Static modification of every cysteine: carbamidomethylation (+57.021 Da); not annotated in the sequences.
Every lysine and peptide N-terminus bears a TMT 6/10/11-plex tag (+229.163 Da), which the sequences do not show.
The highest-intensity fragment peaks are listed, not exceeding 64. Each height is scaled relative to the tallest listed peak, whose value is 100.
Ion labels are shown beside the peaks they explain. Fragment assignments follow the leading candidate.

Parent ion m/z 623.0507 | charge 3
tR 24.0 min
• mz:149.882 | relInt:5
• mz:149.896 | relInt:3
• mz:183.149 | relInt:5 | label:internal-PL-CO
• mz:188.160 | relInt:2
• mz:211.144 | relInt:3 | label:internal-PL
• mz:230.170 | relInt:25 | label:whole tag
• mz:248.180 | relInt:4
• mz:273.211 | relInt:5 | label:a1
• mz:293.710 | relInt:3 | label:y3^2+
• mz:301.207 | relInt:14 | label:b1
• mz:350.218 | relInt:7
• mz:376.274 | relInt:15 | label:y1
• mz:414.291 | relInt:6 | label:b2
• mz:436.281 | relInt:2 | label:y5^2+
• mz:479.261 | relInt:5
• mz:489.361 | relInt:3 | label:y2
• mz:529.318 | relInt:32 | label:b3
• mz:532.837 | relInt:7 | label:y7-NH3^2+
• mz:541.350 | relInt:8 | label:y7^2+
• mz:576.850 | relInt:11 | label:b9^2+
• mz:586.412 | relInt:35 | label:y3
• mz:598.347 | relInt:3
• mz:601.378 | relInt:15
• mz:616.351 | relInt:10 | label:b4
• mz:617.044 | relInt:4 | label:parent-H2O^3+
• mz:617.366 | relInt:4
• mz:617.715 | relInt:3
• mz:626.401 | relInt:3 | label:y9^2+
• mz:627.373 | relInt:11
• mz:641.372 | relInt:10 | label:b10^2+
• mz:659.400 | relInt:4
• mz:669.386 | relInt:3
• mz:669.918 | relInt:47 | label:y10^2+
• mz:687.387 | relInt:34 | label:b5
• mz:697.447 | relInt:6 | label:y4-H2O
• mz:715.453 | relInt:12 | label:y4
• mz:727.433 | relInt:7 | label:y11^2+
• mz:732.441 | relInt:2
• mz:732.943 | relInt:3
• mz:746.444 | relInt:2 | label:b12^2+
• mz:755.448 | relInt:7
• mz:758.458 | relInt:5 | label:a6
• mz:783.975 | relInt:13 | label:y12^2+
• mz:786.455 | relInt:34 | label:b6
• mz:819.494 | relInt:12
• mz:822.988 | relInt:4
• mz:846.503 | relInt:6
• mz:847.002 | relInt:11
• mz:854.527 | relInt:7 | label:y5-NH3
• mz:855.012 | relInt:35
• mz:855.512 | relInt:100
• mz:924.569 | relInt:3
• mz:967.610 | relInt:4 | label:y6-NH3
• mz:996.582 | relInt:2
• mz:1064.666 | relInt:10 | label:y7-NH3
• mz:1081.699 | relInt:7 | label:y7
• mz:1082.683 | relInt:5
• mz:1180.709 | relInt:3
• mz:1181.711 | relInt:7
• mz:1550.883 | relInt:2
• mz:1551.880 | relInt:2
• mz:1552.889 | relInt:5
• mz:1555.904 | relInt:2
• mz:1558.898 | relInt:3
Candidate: ALDSAVPLREPLK (0.99)
Chemical formula: C79[13C]8H149N19[15N]2O23 | Mass error: -2.2 ppm | Intensity explained: 58% | Precursor neutral mass: 1866.130 Da

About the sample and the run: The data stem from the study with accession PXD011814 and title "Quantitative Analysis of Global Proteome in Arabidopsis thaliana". The sample is from Arabidopsis thaliana. Quantitative proteomics of Arabidopsis thaliana seedlings comparing the gr1 mutant with wild type. Samples were TMT 6-plex labelled, pooled and fractionated by high pH reverse-phase HPLC, so each run is one fraction of the mixed sample. Sample details: material: seedling. The proteins were cleaved with trypsin. How were the spectra acquired? On Q Exactive, using HCD.